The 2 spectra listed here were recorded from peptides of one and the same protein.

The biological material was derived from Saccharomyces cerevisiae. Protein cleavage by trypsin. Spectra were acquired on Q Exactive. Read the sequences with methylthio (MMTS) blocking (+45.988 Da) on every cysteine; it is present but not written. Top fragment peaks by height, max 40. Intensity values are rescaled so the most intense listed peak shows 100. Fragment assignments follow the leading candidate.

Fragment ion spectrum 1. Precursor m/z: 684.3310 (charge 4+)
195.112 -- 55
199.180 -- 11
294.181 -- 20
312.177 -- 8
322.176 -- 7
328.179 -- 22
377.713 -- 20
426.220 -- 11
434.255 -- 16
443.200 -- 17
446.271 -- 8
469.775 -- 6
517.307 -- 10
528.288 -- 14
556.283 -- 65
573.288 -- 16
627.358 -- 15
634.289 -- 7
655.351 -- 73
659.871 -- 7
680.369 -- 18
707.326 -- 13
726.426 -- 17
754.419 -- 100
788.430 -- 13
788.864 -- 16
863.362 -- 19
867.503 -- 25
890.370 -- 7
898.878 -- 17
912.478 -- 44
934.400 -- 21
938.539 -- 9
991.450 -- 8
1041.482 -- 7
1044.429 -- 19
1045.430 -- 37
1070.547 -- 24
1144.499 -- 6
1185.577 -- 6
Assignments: 754.419 -> b7, 655.351 -> b6, 556.283 -> b5, 912.478 -> y7, 867.503 -> b8, 1070.547 -> y9, 328.179 -> b6++, 934.400 -> y16++, 377.713 -> b7++, 863.362 -> y14++, 898.878 -> y15++, 443.200 -> b4, 726.426 -> a7, 434.255 -> b8++, 788.864 -> y13++, 573.288 -> y4, 627.358 -> a6, 528.288 -> a5, 707.326 -> y12++, 426.220 -> y3, 938.539 -> b9, 312.177 -> y2, 890.370 -> y15-NH3++, 469.775 -> b9++, 1185.577 -> y10
Best match: RGDNIVVLAACYNNDGTPNKFNHR
Probability: 99%

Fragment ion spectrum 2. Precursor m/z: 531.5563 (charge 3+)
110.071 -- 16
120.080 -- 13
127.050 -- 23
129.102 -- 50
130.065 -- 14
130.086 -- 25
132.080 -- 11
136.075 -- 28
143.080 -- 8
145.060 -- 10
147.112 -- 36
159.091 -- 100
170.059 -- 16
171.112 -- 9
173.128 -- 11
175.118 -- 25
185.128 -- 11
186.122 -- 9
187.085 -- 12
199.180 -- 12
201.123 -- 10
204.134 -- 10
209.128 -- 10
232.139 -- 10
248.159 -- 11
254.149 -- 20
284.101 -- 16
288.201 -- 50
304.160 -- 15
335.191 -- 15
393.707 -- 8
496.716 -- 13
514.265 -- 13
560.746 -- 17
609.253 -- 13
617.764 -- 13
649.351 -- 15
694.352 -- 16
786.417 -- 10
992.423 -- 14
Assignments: 159.091 -> W immonium, 129.102 -> y1-H2O, 147.112 -> y1, 130.086 -> y1-NH3, 560.746 -> y11++, 110.071 -> H immonium, 335.191 -> y3, 649.351 -> y6, 992.423 -> y9, 617.764 -> y12++, 609.253 -> y12-NH3++, 496.716 -> y9++, 248.159 -> y2, 145.060 -> a2, 393.707 -> y7++
Best match: GDWNGAGCHTNVSTK
Probability: 99%

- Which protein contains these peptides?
  Glutamine synthetase (GLN1, P32288).

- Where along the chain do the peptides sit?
  RGDNIVVLAACYNNDGTPNKFNHR (88-111), GDWNGAGCHTNVSTK (242-256).

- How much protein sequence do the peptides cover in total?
  Sequence coverage is 11% (39 of 370 residues).